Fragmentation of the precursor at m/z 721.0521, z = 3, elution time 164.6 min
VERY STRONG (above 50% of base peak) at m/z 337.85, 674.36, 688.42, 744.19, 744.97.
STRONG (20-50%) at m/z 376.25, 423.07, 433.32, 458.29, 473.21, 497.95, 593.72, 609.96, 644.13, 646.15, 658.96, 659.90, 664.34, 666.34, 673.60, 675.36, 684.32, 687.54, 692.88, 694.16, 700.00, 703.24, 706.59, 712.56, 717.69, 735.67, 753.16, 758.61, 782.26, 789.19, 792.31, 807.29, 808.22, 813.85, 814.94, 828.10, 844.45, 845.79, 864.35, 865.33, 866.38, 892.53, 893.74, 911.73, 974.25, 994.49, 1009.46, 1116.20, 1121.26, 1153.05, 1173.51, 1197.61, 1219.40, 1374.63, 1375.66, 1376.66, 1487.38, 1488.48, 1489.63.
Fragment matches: 337.85 -> y5++, 376.25 -> y1, 433.32 -> y2, 473.21 -> b4, 609.96 -> b10++, 674.36 -> y5, 675.36 -> y5 iso1, 687.54 -> b12++, 744.19 -> b13++ or b6-H2O, 844.45 -> y7, 893.74 -> b17++, 974.25 -> y16++, 1374.63 -> b12, 1375.66 -> b12 iso1
Candidates, best first: {"TIEEC[+57.0215]EVILMVGLPGSGK[+229.1629]": 0.90}
Elemental formula: C91[13C]4H162N21[15N]O30S2 | Error: -1.3 ppm | Intensity explained: 30% | Bond coverage: 8 of 17 | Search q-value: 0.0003 | Taxon: Homo sapiens

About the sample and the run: The sample originates from Homo sapiens. The digesting enzyme was trypsin. Instrument and fragmentation method: Orbitrap Fusion, CID. Fragment masses are of low resolution, good to about 0.5 m/z.